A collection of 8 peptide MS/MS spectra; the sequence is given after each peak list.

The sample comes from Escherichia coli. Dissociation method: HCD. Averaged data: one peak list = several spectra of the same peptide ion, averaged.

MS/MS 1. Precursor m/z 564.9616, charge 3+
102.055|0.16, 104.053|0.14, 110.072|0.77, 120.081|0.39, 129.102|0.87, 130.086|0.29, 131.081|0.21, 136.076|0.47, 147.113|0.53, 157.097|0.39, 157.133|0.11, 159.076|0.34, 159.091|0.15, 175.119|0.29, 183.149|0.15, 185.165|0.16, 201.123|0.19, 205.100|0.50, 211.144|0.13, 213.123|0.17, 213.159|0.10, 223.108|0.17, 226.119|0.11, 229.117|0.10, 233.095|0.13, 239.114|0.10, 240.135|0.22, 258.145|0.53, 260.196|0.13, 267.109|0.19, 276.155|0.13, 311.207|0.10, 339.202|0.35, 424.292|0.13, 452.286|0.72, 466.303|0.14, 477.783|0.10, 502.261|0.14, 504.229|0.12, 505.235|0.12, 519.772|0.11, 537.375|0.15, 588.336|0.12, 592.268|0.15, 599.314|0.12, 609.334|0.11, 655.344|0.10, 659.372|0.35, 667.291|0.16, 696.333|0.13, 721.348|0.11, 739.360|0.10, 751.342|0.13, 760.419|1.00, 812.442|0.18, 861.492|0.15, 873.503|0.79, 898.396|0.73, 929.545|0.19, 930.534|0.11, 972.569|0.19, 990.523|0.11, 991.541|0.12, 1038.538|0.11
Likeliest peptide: DNKPLSPETWQHLK (prob. 90%)
Protein match: Phosphoenolpyruvate carboxykinase (ATP) (pckA, P22259)
Organism: Escherichia coli
Fragment annotation:
102.055|0.16 <imm E>, 104.053|0.14 <?>, 110.072|0.77 <imm H>, 120.081|0.39 <?>, 129.102|0.87 <y(1)-H2O>, 130.086|0.29 <y(1)-NH3>, 131.081|0.21 <?>, 136.076|0.47 <?>, 147.113|0.53 <y(1)>, 157.097|0.39 <?>, 157.133|0.11 <?>, 159.076|0.34 <?>, 159.091|0.15 <imm W>, 175.119|0.29 <?>, 183.149|0.15 <?>, 185.165|0.16 <?>, 201.123|0.19 <?>, 205.100|0.50 <?>, 211.144|0.13 <?>, 213.123|0.17 <?>, 213.159|0.10 <?>, 223.108|0.17 <?>, 226.119|0.11 <?>, 229.117|0.10 <?>, 233.095|0.13 <?>, 239.114|0.10 <?>, 240.135|0.22 <?>, 258.145|0.53 <?>, 260.196|0.13 <y(2)>, 267.109|0.19 <?>, 276.155|0.13 <?>, 311.207|0.10 <?>, 339.202|0.35 <?>, 424.292|0.13 <?>, 452.286|0.72 <?>, 466.303|0.14 <?>, 477.783|0.10 <?>, 502.261|0.14 <?>, 504.229|0.12 <?>, 505.235|0.12 <?>, 519.772|0.11 <y(8)++>, 537.375|0.15 <?>, 588.336|0.12 <?>, 592.268|0.15 <?>, 599.314|0.12 <?>, 609.334|0.11 <?>, 655.344|0.10 <b(6)>, 659.372|0.35 <?>, 667.291|0.16 <?>, 696.333|0.13 <?>, 721.348|0.11 <?>, 739.360|0.10 <?>, 751.342|0.13 <?>, 760.419|1.00 <?>, 812.442|0.18 <y(6)>, 861.492|0.15 <?>, 873.503|0.79 <?>, 898.396|0.73 <?>, 929.545|0.19 <?>, 930.534|0.11 <?>, 972.569|0.19 <?>, 990.523|0.11 <?>, 991.541|0.12 <?>, 1038.538|0.11 <y(8)>

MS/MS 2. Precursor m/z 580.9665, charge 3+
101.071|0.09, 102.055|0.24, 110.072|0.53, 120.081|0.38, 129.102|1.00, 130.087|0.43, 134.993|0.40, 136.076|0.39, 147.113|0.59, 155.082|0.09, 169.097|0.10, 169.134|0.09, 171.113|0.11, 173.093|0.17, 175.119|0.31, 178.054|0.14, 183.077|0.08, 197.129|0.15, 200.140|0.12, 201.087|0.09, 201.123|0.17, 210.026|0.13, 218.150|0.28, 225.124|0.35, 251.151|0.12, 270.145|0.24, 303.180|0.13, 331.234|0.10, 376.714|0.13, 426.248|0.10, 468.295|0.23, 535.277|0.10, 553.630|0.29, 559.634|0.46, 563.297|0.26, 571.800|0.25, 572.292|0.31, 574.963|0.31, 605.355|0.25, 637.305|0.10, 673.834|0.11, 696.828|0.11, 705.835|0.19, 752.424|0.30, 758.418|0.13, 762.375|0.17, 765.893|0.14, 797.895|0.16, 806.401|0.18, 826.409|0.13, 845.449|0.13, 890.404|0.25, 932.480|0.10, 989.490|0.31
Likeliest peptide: EAIRM[+15.9949]GSEVFHHLAK (prob. 99%)
Protein match: Enolase (eno, P0A6P9)
Organism: Escherichia coli
Fragment annotation:
101.071|0.09 <?>, 102.055|0.24 <a(1)>, 110.072|0.53 <imm H>, 120.081|0.38 <imm F>, 129.102|1.00 <y(1)-H2O>, 130.087|0.43 <y(1)-NH3>, 134.993|0.40 <?>, 136.076|0.39 <?>, 147.113|0.59 <y(1)>, 155.082|0.09 <?>, 169.097|0.10 <?>, 169.134|0.09 <?>, 171.113|0.11 <?>, 173.093|0.17 <a(2)>, 175.119|0.31 <?>, 178.054|0.14 <?>, 183.077|0.08 <b(2)-H2O>, 197.129|0.15 <?>, 200.140|0.12 <y(2)-H2O>, 201.087|0.09 <b(2)>, 201.123|0.17 <y(2)-NH3>, 210.026|0.13 <?>, 218.150|0.28 <y(2)>, 225.124|0.35 <?>, 251.151|0.12 <internal HL>, 270.145|0.24 <?>, 303.180|0.13 <y(5)++>, 331.234|0.10 <y(3)>, 376.714|0.13 <y(6)++>, 426.248|0.10 <y(7)++>, 468.295|0.23 <y(4)>, 535.277|0.10 <internal FHHL>, 553.630|0.29 <?>, 559.634|0.46 <parent-CH4SO+++>, 563.297|0.26 <?>, 571.800|0.25 <?>, 572.292|0.31 <?>, 574.963|0.31 <parent-H2O+++>, 605.355|0.25 <y(5)>, 637.305|0.10 <b(11)++>, 673.834|0.11 <?>, 696.828|0.11 <b(12)-H2O++>, 705.835|0.19 <b(12)++>, 752.424|0.30 <y(6)>, 758.418|0.13 <?>, 762.375|0.17 <b(13)++>, 765.893|0.14 <?>, 797.895|0.16 <b(14)++>, 806.401|0.18 <?>, 826.409|0.13 <b(8)-CH4SO>, 845.449|0.13 <?>, 890.404|0.25 <b(8)>, 932.480|0.10 <?>, 989.490|0.31 <?>

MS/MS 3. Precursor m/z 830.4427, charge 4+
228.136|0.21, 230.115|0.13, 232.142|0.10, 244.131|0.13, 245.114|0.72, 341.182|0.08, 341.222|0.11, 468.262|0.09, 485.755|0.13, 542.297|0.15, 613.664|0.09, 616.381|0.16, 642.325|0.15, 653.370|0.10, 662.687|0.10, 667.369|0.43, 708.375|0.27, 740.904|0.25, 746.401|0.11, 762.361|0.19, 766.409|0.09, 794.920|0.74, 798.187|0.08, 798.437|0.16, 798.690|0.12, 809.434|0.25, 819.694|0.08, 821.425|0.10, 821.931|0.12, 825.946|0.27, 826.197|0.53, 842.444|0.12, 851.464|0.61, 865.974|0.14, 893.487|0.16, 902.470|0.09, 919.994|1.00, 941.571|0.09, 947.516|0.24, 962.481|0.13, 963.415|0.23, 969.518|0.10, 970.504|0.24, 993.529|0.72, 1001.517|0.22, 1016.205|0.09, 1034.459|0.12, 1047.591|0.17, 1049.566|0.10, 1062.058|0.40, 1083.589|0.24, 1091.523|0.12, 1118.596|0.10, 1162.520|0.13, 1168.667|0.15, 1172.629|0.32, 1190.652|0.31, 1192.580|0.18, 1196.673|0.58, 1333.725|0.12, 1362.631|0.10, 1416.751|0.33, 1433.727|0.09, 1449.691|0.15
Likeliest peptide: EAGRLDSLQLLHFHLGSQMANIRDIATGVR (prob. 90%)
Protein match: Biosynthetic arginine decarboxylase (speA, P21170)
Organism: Escherichia coli
Fragment annotation:
228.136|0.21 <internal NI>, 230.115|0.13 <a(3)>, 232.142|0.10 <?>, 244.131|0.13 <?>, 245.114|0.72 <?>, 341.182|0.08 <?>, 341.222|0.11 <?>, 468.262|0.09 <?>, 485.755|0.13 <b(9)++>, 542.297|0.15 <b(10)++>, 613.664|0.09 <y(17)+++>, 616.381|0.16 <y(6)>, 642.325|0.15 <b(6)>, 653.370|0.10 <?>, 662.687|0.10 <y(18)+++>, 667.369|0.43 <b(12)++>, 708.375|0.27 <y(19)+++>, 740.904|0.25 <b(13)++>, 746.401|0.11 <?>, 762.361|0.19 <?>, 766.409|0.09 <y(14)++>, 794.920|0.74 <y(15)++>, 798.187|0.08 <y(29)++++>, 798.437|0.16 <y(29)++++ isotope>, 798.690|0.12 <y(29)++++ 2nd isotope>, 809.434|0.25 <b(14)++>, 819.694|0.08 <?>, 821.425|0.10 <?>, 821.931|0.12 <?>, 825.946|0.27 <parent-H2O++++>, 826.197|0.53 <parent-NH3++++>, 842.444|0.12 <b(8)>, 851.464|0.61 <y(16)++>, 865.974|0.14 <b(15)++>, 893.487|0.16 <?>, 902.470|0.09 <?>, 919.994|1.00 <y(17)++>, 941.571|0.09 <?>, 947.516|0.24 <?>, 962.481|0.13 <?>, 963.415|0.23 <?>, 969.518|0.10 <?>, 970.504|0.24 <b(9)>, 993.529|0.72 <y(18)++>, 1001.517|0.22 <?>, 1016.205|0.09 <?>, 1034.459|0.12 <?>, 1047.591|0.17 <?>, 1049.566|0.10 <?>, 1062.058|0.40 <y(19)++>, 1083.589|0.24 <b(10)>, 1091.523|0.12 <?>, 1118.596|0.10 <y(20)++>, 1162.520|0.13 <?>, 1168.667|0.15 <a(11)>, 1172.629|0.32 <?>, 1190.652|0.31 <?>, 1192.580|0.18 <?>, 1196.673|0.58 <b(11)>, 1333.725|0.12 <b(12)>, 1362.631|0.10 <?>, 1416.751|0.33 <?>, 1433.727|0.09 <?>, 1449.691|0.15 <?>

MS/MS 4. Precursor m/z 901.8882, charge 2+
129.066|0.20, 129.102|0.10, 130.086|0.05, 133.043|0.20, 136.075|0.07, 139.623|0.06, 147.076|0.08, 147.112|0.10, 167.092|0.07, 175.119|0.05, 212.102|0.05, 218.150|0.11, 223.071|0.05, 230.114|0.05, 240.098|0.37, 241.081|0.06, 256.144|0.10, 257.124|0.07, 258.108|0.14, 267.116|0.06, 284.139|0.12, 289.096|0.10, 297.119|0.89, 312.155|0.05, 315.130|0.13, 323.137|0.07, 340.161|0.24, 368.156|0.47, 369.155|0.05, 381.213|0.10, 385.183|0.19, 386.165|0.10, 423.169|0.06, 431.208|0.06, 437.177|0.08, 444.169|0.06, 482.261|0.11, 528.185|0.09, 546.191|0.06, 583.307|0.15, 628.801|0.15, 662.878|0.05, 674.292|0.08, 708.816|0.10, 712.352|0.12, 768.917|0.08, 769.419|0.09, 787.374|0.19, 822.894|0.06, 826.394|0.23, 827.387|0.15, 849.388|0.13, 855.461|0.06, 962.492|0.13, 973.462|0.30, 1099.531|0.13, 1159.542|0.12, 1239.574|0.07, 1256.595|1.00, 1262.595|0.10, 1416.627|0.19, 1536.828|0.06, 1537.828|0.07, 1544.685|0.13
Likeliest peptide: EQGAC[+57.0215]PWFN[+0.9840]ETTYAK (prob. 95%)
Protein match: Ribonucleoside-diphosphate reductase 1 subunit alpha (nrdA, P00452)
Organism: Escherichia coli
Fragment annotation:
129.066|0.20 <?>, 129.102|0.10 <y(1)-H2O>, 130.086|0.05 <y(1)-NH3>, 133.043|0.20 <imm C(cam)>, 136.075|0.07 <imm Y>, 139.623|0.06 <?>, 147.076|0.08 <?>, 147.112|0.10 <y(1)>, 167.092|0.07 <?>, 175.119|0.05 <?>, 212.102|0.05 <?>, 218.150|0.11 <y(2)>, 223.071|0.05 <?>, 230.114|0.05 <a(2)>, 240.098|0.37 <b(2)-H2O>, 241.081|0.06 <b(2)-NH3>, 256.144|0.10 <?>, 257.124|0.07 <internal QGA>, 258.108|0.14 <b(2)>, 267.116|0.06 <?>, 284.139|0.12 <?>, 289.096|0.10 <internal GAC[+57.0215]>, 297.119|0.89 <b(3)-H2O>, 312.155|0.05 <?>, 315.130|0.13 <b(3)>, 323.137|0.07 <?>, 340.161|0.24 <?>, 368.156|0.47 <b(4)-H2O>, 369.155|0.05 <b(4)-H2O isotope>, 381.213|0.10 <y(3)>, 385.183|0.19 <?>, 386.165|0.10 <b(4)>, 423.169|0.06 <?>, 431.208|0.06 <internal PWF>, 437.177|0.08 <?>, 444.169|0.06 <internal C[+57.0215]PW>, 482.261|0.11 <y(4)>, 528.185|0.09 <b(5)-H2O>, 546.191|0.06 <?>, 583.307|0.15 <y(5)>, 628.801|0.15 <?>, 662.878|0.05 <?>, 674.292|0.08 <?>, 708.816|0.10 <?>, 712.352|0.12 <y(6)>, 768.917|0.08 <?>, 769.419|0.09 <?>, 787.374|0.19 <?>, 822.894|0.06 <?>, 826.394|0.23 <?>, 827.387|0.15 <?>, 849.388|0.13 <?>, 855.461|0.06 <?>, 962.492|0.13 <?>, 973.462|0.30 <?>, 1099.531|0.13 <?>, 1159.542|0.12 <?>, 1239.574|0.07 <y(10)-H2O>, 1256.595|1.00 <?>, 1262.595|0.10 <?>, 1416.627|0.19 <?>, 1536.828|0.06 <?>, 1537.828|0.07 <?>, 1544.685|0.13 <?>

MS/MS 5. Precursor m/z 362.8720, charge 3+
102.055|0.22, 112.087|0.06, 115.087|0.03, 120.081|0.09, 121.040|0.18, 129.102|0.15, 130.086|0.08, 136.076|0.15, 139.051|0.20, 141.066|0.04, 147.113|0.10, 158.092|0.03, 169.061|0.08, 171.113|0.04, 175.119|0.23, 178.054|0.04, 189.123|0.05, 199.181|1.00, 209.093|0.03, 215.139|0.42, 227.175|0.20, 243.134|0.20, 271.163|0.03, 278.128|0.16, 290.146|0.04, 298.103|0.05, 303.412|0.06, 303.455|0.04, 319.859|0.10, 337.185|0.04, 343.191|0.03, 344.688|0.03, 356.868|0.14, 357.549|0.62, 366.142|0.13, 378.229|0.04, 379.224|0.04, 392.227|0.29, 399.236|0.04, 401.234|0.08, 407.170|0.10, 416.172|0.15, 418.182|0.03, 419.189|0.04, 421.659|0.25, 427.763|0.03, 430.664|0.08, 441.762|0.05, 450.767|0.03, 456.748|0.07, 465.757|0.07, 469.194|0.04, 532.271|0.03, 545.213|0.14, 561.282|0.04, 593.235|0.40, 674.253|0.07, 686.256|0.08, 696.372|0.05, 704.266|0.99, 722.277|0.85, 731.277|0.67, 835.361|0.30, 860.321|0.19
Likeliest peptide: ERIRLEDR (prob. 90%)
Protein match: Tail-specific protease (prc, P23865)
Organism: Escherichia coli
Fragment annotation:
102.055|0.22 <a(1)>, 112.087|0.06 <imm R-NH3>, 115.087|0.03 <?>, 120.081|0.09 <?>, 121.040|0.18 <?>, 129.102|0.15 <?>, 130.086|0.08 <?>, 136.076|0.15 <?>, 139.051|0.20 <?>, 141.066|0.04 <?>, 147.113|0.10 <?>, 158.092|0.03 <y(1)-NH3>, 169.061|0.08 <?>, 171.113|0.04 <?>, 175.119|0.23 <y(1)>, 178.054|0.04 <?>, 189.123|0.05 <?>, 199.181|1.00 <?>, 209.093|0.03 <?>, 215.139|0.42 <?>, 227.175|0.20 <?>, 243.134|0.20 <?>, 271.163|0.03 <?>, 278.128|0.16 <?>, 290.146|0.04 <y(2)>, 298.103|0.05 <?>, 303.412|0.06 <?>, 303.455|0.04 <?>, 319.859|0.10 <y(7)+++>, 337.185|0.04 <?>, 343.191|0.03 <?>, 344.688|0.03 <y(5)++>, 356.868|0.14 <parent-H2O+++>, 357.549|0.62 <?>, 366.142|0.13 <?>, 378.229|0.04 <?>, 379.224|0.04 <?>, 392.227|0.29 <y(6)-H2O++>, 399.236|0.04 <b(3)>, 401.234|0.08 <y(6)++>, 407.170|0.10 <?>, 416.172|0.15 <?>, 418.182|0.03 <?>, 419.189|0.04 <y(3)>, 421.659|0.25 <?>, 427.763|0.03 <?>, 430.664|0.08 <?>, 441.762|0.05 <?>, 450.767|0.03 <?>, 456.748|0.07 <b(7)++>, 465.757|0.07 <?>, 469.194|0.04 <?>, 532.271|0.03 <y(4)>, 545.213|0.14 <?>, 561.282|0.04 <?>, 593.235|0.40 <?>, 674.253|0.07 <?>, 686.256|0.08 <?>, 696.372|0.05 <?>, 704.266|0.99 <?>, 722.277|0.85 <?>, 731.277|0.67 <?>, 835.361|0.30 <?>, 860.321|0.19 <?>

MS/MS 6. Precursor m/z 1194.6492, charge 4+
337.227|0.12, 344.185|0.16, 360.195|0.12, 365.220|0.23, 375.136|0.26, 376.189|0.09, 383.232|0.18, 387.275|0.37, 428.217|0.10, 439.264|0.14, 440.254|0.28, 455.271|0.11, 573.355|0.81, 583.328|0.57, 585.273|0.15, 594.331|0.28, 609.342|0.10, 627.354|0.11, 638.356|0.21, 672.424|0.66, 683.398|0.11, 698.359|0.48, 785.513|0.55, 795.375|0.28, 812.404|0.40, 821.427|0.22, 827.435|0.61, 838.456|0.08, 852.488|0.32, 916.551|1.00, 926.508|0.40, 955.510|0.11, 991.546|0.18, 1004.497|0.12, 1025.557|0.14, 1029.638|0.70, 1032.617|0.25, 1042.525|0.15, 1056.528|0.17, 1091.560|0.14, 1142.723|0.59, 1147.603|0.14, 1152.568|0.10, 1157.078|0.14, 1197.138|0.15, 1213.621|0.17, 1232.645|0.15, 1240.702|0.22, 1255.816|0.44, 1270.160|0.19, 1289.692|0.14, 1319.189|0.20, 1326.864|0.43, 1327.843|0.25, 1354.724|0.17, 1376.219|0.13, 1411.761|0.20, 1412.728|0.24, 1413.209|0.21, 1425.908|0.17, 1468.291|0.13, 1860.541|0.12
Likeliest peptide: DMQPLLNPFPPMMDTLQN[+0.9840]MATRPALWILLVAIILMLVWLVR (prob. 90%)
Fragment annotation:
337.227|0.12 <?>, 344.185|0.16 <?>, 360.195|0.12 <?>, 365.220|0.23 <?>, 375.136|0.26 <b(3)>, 376.189|0.09 <?>, 383.232|0.18 <?>, 387.275|0.37 <y(3)>, 428.217|0.10 <?>, 439.264|0.14 <?>, 440.254|0.28 <?>, 455.271|0.11 <?>, 573.355|0.81 <y(4)>, 583.328|0.57 <?>, 585.273|0.15 <b(5)>, 594.331|0.28 <?>, 609.342|0.10 <?>, 627.354|0.11 <?>, 638.356|0.21 <?>, 672.424|0.66 <y(5)>, 683.398|0.11 <?>, 698.359|0.48 <b(6)>, 785.513|0.55 <y(6)>, 795.375|0.28 <b(7)-NH3>, 812.404|0.40 <b(7)>, 821.427|0.22 <?>, 827.435|0.61 <?>, 838.456|0.08 <?>, 852.488|0.32 <?>, 916.551|1.00 <y(7)>, 926.508|0.40 <?>, 955.510|0.11 <?>, 991.546|0.18 <?>, 1004.497|0.12 <?>, 1025.557|0.14 <?>, 1029.638|0.70 <y(8)>, 1032.617|0.25 <?>, 1042.525|0.15 <?>, 1056.528|0.17 <b(9)>, 1091.560|0.14 <?>, 1142.723|0.59 <y(9)>, 1147.603|0.14 <?>, 1152.568|0.10 <?>, 1157.078|0.14 <?>, 1197.138|0.15 <?>, 1213.621|0.17 <?>, 1232.645|0.15 <?>, 1240.702|0.22 <y(32)+++>, 1255.816|0.44 <y(10)>, 1270.160|0.19 <?>, 1289.692|0.14 <?>, 1319.189|0.20 <?>, 1326.864|0.43 <?>, 1327.843|0.25 <?>, 1354.724|0.17 <?>, 1376.219|0.13 <?>, 1411.761|0.20 <?>, 1412.728|0.24 <?>, 1413.209|0.21 <?>, 1425.908|0.17 <y(12)>, 1468.291|0.13 <?>, 1860.541|0.12 <y(32)++>

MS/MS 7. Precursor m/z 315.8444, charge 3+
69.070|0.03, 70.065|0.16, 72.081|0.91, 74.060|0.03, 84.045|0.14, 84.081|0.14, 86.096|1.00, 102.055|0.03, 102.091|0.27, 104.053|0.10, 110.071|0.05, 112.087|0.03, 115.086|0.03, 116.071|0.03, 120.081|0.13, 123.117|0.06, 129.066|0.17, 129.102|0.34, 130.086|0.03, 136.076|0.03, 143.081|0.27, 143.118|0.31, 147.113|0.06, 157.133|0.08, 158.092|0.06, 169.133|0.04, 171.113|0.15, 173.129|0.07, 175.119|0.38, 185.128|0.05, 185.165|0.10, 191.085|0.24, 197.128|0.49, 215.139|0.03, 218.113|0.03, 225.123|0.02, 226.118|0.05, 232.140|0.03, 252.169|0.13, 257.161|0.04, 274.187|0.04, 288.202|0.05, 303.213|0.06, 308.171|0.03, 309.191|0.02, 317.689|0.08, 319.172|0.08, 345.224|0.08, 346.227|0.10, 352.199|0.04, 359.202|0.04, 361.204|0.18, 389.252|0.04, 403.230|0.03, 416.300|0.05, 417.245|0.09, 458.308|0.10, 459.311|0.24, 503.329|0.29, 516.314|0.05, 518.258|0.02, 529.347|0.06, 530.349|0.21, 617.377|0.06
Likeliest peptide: E[-18.0106]ISMSIKR (prob. 99%)
Protein match: Small ribosomal subunit protein uS13 (rpsM, P0A7S9)
Organism: Escherichia coli
Fragment annotation:
69.070|0.03 <?>, 70.065|0.16 <?>, 72.081|0.91 <?>, 74.060|0.03 <?>, 84.045|0.14 <a(1)>, 84.081|0.14 <imm K-NH3>, 86.096|1.00 <imm L/I>, 102.055|0.03 <?>, 102.091|0.27 <?>, 104.053|0.10 <imm M>, 110.071|0.05 <?>, 112.087|0.03 <imm R-NH3>, 115.086|0.03 <?>, 116.071|0.03 <?>, 120.081|0.13 <?>, 123.117|0.06 <?>, 129.066|0.17 <?>, 129.102|0.34 <?>, 130.086|0.03 <?>, 136.076|0.03 <?>, 143.081|0.27 <?>, 143.118|0.31 <?>, 147.113|0.06 <?>, 157.133|0.08 <?>, 158.092|0.06 <y(1)-NH3>, 169.133|0.04 <?>, 171.113|0.15 <?>, 173.129|0.07 <?>, 175.119|0.38 <y(1)>, 185.128|0.05 <?>, 185.165|0.10 <?>, 191.085|0.24 <?>, 197.128|0.49 <a(2)>, 215.139|0.03 <?>, 218.113|0.03 <?>, 225.123|0.02 <b(2)>, 226.118|0.05 <?>, 232.140|0.03 <?>, 252.169|0.13 <y(4)++>, 257.161|0.04 <?>, 274.187|0.04 <?>, 288.202|0.05 <?>, 303.213|0.06 <y(2)>, 308.171|0.03 <?>, 309.191|0.02 <?>, 317.689|0.08 <y(5)++>, 319.172|0.08 <?>, 345.224|0.08 <?>, 346.227|0.10 <?>, 352.199|0.04 <y(6)-H2O++>, 359.202|0.04 <?>, 361.204|0.18 <y(6)++>, 389.252|0.04 <?>, 403.230|0.03 <?>, 416.300|0.05 <y(3)>, 417.245|0.09 <?>, 458.308|0.10 <?>, 459.311|0.24 <?>, 503.329|0.29 <y(4)>, 516.314|0.05 <?>, 518.258|0.02 <?>, 529.347|0.06 <?>, 530.349|0.21 <?>, 617.377|0.06 <?>

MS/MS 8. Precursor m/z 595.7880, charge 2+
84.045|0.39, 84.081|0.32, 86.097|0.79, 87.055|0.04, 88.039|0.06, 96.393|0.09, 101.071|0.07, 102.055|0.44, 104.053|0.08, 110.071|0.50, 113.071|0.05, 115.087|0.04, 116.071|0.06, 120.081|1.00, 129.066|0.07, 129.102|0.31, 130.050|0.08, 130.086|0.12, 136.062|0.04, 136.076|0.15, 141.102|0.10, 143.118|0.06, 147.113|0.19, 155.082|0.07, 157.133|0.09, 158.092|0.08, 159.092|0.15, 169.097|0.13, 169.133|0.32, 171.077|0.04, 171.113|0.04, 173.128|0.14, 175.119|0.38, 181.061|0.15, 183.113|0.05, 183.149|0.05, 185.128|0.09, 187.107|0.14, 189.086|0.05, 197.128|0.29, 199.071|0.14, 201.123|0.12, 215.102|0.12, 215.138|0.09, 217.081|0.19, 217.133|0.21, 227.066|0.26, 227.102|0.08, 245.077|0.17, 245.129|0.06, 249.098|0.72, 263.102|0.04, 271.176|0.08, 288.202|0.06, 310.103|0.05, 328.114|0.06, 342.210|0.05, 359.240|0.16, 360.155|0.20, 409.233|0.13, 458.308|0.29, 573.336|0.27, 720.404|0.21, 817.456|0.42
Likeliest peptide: EN[+0.9840]EPFDVALR (prob. 99%)
Protein match: Small ribosomal subunit protein bS21 (rpsU, P68679)
Organism: Escherichia coli
Fragment annotation:
84.045|0.39 <imm E-H2O>, 84.081|0.32 <?>, 86.097|0.79 <imm L/I>, 87.055|0.04 <?>, 88.039|0.06 <imm D>, 96.393|0.09 <?>, 101.071|0.07 <?>, 102.055|0.44 <a(1)>, 104.053|0.08 <?>, 110.071|0.50 <?>, 113.071|0.05 <?>, 115.087|0.04 <?>, 116.071|0.06 <?>, 120.081|1.00 <imm F>, 129.066|0.07 <?>, 129.102|0.31 <?>, 130.050|0.08 <?>, 130.086|0.12 <?>, 136.062|0.04 <?>, 136.076|0.15 <?>, 141.102|0.10 <?>, 143.118|0.06 <internal VA-CO>, 147.113|0.19 <?>, 155.082|0.07 <?>, 157.133|0.09 <internal AL-CO>, 158.092|0.08 <y(1)-NH3>, 159.092|0.15 <?>, 169.097|0.13 <?>, 169.133|0.32 <?>, 171.077|0.04 <?>, 171.113|0.04 <internal VA>, 173.128|0.14 <?>, 175.119|0.38 <y(1)>, 181.061|0.15 <?>, 183.113|0.05 <?>, 183.149|0.05 <?>, 185.128|0.09 <internal AL>, 187.107|0.14 <internal DV-CO>, 189.086|0.05 <?>, 197.128|0.29 <?>, 199.071|0.14 <?>, 201.123|0.12 <?>, 215.102|0.12 <internal DV>, 215.138|0.09 <?>, 217.081|0.19 <a(2)>, 217.133|0.21 <internal PF-CO>, 227.066|0.26 <b(2)-H2O>, 227.102|0.08 <internal EP>, 245.077|0.17 <b(2)>, 245.129|0.06 <internal PF>, 249.098|0.72 <?>, 263.102|0.04 <internal FD>, 271.176|0.08 <y(2)-NH3>, 288.202|0.06 <y(2)>, 310.103|0.05 <?>, 328.114|0.06 <?>, 342.210|0.05 <y(3)-NH3>, 359.240|0.16 <y(3)>, 360.155|0.20 <internal PFD>, 409.233|0.13 <y(7)++>, 458.308|0.29 <y(4)>, 573.336|0.27 <y(5)>, 720.404|0.21 <y(6)>, 817.456|0.42 <y(7)>